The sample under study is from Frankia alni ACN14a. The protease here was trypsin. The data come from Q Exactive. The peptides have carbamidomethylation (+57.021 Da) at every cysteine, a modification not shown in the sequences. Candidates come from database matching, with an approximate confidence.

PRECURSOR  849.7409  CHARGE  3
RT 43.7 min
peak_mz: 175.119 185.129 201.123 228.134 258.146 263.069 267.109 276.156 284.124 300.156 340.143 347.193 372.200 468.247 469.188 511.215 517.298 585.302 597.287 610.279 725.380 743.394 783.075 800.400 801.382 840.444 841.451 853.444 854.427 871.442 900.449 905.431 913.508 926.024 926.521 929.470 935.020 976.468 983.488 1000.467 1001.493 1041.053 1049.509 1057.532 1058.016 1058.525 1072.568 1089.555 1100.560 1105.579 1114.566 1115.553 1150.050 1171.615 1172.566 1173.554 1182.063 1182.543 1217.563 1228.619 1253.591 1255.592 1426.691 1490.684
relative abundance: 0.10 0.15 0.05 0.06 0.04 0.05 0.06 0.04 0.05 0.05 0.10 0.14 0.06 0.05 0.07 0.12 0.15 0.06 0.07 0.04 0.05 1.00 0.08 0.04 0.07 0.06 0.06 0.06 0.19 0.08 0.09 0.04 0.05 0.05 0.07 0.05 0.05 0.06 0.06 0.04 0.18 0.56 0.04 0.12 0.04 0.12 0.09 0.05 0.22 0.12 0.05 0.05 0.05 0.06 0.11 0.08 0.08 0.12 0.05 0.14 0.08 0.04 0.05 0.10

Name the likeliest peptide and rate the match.
LADDETRVTVQM[Oxidation]DWQPEGLAEK
Reliability: high
Other possibilities: n/a

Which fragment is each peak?
b2 185.13; internal VT 201.12; internal VQ 228.13; y2-H2O 258.15; internal M[Oxidation]D 263.07; y2 276.16; internal PEG 284.12; b3 300.16; y3 347.19; y7++ 372.20; internal PEGLA 468.25; y5 517.30; internal PEGLAE 597.29; y7-H2O 725.38; y7 743.39; b7 801.38; y8-H2O 853.44; y8-NH3 854.43; b8 900.45; b9-H2O 983.49; b9 1001.49; y9 1057.53; y18-H2O++ 1058.02; a10 1072.57; b10 1100.56; y10 1172.57; y21++ 1217.56; b11 1228.62; y11-CH4SO 1255.59; b13-CH4SO 1426.69; b13 1490.68

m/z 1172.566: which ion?
The peak at m/z 1172.566 belongs to y10, i.e. the last 10 residues (DWQPEGLAEK), charge 1+.

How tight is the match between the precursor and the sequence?
Referenced to the computed m/z of 849.7392, the error is +2.0 ppm.

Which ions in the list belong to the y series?
y2, y3, y5, y7, y9, y10 and y21.